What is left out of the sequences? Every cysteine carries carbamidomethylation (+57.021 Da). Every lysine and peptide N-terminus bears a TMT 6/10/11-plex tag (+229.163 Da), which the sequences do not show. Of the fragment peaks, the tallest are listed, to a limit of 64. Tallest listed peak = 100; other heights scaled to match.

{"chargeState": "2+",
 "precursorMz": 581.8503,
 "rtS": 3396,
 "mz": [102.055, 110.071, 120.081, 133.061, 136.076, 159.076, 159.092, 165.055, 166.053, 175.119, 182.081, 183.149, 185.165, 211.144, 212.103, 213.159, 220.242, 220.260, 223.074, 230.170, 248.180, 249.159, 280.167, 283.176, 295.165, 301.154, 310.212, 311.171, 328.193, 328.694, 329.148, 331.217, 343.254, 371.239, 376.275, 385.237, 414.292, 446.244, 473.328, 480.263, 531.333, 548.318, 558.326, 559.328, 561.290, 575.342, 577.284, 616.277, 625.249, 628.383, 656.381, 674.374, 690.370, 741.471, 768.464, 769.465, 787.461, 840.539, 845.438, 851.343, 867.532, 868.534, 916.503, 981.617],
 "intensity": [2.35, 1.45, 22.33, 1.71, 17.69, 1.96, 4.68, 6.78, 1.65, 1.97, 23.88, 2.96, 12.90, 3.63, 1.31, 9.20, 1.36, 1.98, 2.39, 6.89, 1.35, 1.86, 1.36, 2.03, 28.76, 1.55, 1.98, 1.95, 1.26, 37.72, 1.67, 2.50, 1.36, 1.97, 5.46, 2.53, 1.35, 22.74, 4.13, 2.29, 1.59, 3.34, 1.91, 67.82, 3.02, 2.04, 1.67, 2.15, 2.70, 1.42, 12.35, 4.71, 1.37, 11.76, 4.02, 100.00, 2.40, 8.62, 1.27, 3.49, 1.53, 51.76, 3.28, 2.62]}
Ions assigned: 182.081 [y1], 295.165 [y2], 331.217 [b1], 446.244 [b2], 559.328 [b3], 656.381 [b4], 769.465 [b5], 868.534 [b6], 981.617 [b7], 531.333 [a3], 628.383 [a4], 741.471 [a5], 840.539 [a6], 183.149 [int LP-CO], 185.165 [int IV-CO], 211.144 [int LP], 213.159 [int IV], 310.212 [int PIV], 136.076 [Imm-Y], 230.170 [cleaved tag]
Suggested sequence: TDLPIVLY (99%)
Elemental formula: C53[13C]4H92N9[15N]O15
Theoretical neutral mass: 1161.6848 Da
Precursor error: +1.1 ppm
Share of listed intensity explained: 71%
Measured neutral mass: 1161.686 Da
Specificity: one end was not made by the enzyme

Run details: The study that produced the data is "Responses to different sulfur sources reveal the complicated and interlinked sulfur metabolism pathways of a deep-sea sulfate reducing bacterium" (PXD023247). The sample originates from Oceanidesulfovibrio marinus. Sample details: run type: fraction series; strain: CS1; material: cells. Peptides were generated by digestion with trypsin. Note that the data were acquired on Q Exactive Plus with HCD fragmentation.